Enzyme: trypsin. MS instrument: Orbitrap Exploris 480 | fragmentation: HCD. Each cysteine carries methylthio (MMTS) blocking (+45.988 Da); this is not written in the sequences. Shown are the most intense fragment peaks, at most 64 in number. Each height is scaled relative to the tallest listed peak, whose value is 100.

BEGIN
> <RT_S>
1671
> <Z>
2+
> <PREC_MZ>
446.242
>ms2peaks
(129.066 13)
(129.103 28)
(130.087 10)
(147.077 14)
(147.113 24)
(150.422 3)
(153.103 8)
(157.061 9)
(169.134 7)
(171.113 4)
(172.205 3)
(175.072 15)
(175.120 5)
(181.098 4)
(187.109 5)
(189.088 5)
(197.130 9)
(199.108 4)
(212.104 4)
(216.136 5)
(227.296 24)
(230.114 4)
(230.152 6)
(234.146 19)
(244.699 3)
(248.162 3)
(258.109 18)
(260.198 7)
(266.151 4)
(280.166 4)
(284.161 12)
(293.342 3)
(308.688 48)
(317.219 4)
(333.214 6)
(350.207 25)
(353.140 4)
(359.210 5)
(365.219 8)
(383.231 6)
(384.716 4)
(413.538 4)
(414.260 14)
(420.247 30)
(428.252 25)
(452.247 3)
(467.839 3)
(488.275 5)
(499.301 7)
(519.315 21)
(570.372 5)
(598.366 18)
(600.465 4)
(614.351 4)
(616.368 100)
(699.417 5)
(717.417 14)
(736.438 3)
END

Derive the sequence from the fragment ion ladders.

A precursor at m/z 446.242 with charge 2+ means a neutral mass of 890.469 Da.

y ions in order from the C-terminus, measured from water plus a proton (19.018):
y1 147.113: +128.095 = K
y2 234.146: +87.033 = S
y3 333.214: +99.068 = V
y4 420.247: +87.033 = S
y5 519.315: +99.068 = V
y6 616.368: +97.053 = P
y7 717.417: +101.049 = T
Interval from the last y ion to the full peptide (MH+): 174.06 = maybe S + S

What the steps support is {174.06}TPVSVSK; they leave the rest open.

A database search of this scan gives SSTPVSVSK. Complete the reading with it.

The gap of 174.06 is SS, calculated 174.064.
Whole peptide: calculated 890.471 Da, measured 890.469.

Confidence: secure, 99%
Assigned peaks: y1-H2O = 129.103, y1-NH3 = 130.087, a2 = 147.077, y1 = 147.113, b2-H2O = 157.061, internal PV-CO = 169.134, internal TP-CO = 171.113, b2 = 175.072, internal TP-H2O = 181.098, internal VS = 187.109, internal ST = 189.088, internal PV = 197.130, internal TP = 199.108, y2-H2O = 216.136, y2 = 234.146, b3-H2O = 258.109, internal PVS-H2O = 266.151, internal PVS = 284.161, y6²⁺ = 308.688, y3 = 333.214, y7-H2O²⁺ = 350.207, y7²⁺ = 359.210, internal PVSV = 383.231, y4 = 420.247, y5 = 519.315, y6 = 616.368, y7 = 717.417